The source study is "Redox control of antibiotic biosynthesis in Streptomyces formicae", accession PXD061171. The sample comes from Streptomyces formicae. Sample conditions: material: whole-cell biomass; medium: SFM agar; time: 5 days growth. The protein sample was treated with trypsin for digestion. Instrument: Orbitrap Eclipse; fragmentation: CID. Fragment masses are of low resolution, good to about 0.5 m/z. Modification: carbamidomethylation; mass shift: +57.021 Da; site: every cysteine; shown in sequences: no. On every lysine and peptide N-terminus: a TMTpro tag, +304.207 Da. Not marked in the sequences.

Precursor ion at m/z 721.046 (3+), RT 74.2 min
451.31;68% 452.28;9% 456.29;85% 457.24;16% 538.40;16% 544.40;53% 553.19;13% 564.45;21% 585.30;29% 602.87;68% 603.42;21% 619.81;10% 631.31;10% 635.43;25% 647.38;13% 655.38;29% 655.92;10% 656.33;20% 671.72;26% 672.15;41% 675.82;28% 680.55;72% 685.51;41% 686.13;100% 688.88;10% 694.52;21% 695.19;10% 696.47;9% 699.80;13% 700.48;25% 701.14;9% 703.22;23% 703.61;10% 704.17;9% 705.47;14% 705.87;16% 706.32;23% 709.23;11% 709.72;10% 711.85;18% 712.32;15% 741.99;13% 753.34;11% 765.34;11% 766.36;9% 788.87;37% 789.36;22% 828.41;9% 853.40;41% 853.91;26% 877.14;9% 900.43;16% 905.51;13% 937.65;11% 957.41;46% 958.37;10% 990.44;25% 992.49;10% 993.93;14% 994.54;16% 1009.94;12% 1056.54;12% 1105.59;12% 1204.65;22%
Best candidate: CQQALSLVGDEAEPALR [secure]
Theoretical neutral mass: 2160.1170 Da; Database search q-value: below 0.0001; Organism: Streptomyces formicae; Precursor neutral mass: 2160.116 Da; Residues the ladder does not order: C1-A4, P14-A15
Peak assignments: y4 = 456.29, y4 13C = 457.24, y5 or y11++ = 585.30, b8++ = 602.87, b9++ = 631.31, y13++ = 685.51, b10++ = 688.88, b11++ = 753.34, b12++ = 788.87, b13++ = 853.40, y8 = 900.43, b5 = 905.51, b15++ = 937.65, y9 = 957.41, y9 13C = 958.37, b6 = 992.49, b16++ = 993.93, y10 = 1056.54, b7 = 1105.59, b8 = 1204.65